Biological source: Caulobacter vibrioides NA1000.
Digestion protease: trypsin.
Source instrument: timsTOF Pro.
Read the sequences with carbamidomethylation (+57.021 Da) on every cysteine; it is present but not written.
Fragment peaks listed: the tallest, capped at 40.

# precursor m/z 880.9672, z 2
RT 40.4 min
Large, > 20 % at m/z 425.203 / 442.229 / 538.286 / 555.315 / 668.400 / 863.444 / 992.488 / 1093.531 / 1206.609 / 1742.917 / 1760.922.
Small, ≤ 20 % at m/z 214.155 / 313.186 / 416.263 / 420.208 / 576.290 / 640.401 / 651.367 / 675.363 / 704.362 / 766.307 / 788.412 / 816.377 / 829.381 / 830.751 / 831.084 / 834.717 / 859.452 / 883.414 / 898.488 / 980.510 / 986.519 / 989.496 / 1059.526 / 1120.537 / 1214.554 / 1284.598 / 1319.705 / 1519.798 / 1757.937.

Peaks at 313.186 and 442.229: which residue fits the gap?
Gap 129.043: glutamate (E), residue mass 129.043.

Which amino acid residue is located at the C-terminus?
Arginine (R)

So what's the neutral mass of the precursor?
The calculation (m/z − 1.00728) × 2 returns 1759.920 Da.

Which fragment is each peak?
416.263 is y4, 576.290 is y5 +C, 675.363 is y6 +V, 863.444 is y8 +ST, 992.488 is y9 +E, 1093.531 is y10 +T, 1206.609 is y11 +I, 1319.705 is y12 +L, 1519.798 is y14 +AE, 313.186 is b3 +QIA, 442.229 is b4 +E, 555.315 is b5 +L, 668.400 is b6 +I, 898.488 is b8 +TE, 425.203 is b4-NH3, 538.286 is b5-NH3, 651.367 is b6-NH3, 214.155 is a2, 640.401 is a6, 1760.922 is p

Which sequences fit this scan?
QIAELITESTVCGLAR
Confidence in the match: secure

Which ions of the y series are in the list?
y4, y5, y6, y8, y9, y10, y11, y12 and y14.

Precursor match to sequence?
Error +3.4 ppm vs. calculated m/z 880.9642.

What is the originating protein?
2-isopropylmalate synthase (leuA, B8H607), residues 70 to 85.